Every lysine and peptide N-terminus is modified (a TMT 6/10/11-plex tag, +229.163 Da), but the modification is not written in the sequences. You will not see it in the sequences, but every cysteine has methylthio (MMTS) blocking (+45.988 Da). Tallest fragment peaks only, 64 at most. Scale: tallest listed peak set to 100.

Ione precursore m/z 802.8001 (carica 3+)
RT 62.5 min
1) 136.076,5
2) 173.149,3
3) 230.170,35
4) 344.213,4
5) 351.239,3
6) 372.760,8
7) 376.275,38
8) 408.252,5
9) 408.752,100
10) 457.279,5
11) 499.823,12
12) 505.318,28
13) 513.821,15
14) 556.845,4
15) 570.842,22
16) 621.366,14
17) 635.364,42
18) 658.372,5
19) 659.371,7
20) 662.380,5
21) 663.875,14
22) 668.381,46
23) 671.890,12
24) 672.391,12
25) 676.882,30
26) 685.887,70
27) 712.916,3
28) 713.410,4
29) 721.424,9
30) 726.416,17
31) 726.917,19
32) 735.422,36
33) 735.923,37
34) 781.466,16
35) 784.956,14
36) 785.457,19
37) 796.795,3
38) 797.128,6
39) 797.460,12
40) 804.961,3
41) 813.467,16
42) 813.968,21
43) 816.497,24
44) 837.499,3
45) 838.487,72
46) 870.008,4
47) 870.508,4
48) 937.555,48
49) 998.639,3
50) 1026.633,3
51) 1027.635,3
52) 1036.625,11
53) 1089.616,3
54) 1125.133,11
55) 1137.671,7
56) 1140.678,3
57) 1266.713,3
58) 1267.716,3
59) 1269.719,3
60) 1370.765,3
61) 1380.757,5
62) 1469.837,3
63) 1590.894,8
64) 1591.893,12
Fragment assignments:
376.28	y1
505.32	y2
668.38	y3
781.47	y4
838.49	y5
937.56	y6
1036.63	y7
1137.67	y8
1266.71	y9
1380.76	y10
1590.89	y12
344.21	b1
351.24	b2++
816.50	b3
408.75	b3++
457.28	b4++
1026.63	b5
513.82	b5++
1140.68	b6
570.84	b6++
1269.72	b7
635.36	b7++
1370.77	b8
685.89	b8++
1469.84	b9
735.42	b9++
784.96	b10++
813.47	b11++
870.01	b12++
676.88	b8-H2O++
726.42	b9-H2O++
804.96	b11-NH3++
998.64	a5
796.80	p-H2O+++
797.13	p-NH3+++
136.08	immonium Y
230.17	tag ion
726.92	b9-H2O++ isotope
735.92	b9++ isotope
785.46	b10++ isotope
797.46	p-NH3+++ isotope
813.97	b11++ isotope
870.51	b12++ isotope
1027.64	b5 isotope
1267.72	y9 isotope
1591.89	y12 isotope
Interpretation: NKDPLNETVVGLYQ[Deamidated]K, confident, 99%
PTMs: deamidation on Q14
Molecular formula: C100[13C]12H183N22[15N]3O32
Backbone bonds with an ion: 14 of 14
Neutral mass: 2405.378 Da
Order not shown by the fragments: none

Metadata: organism=Mus musculus. Sample details: strain: C57BL/6J; material: quadriceps muscle; extract: TiO2 phosphopeptide enrichment (acetyl-lysine flow-through); sex: female; mixed groups: young, aged, aged + Corylin, pooled reference. The enzyme used for digestion was trypsin. Acquisition was done on Orbitrap Fusion Lumos.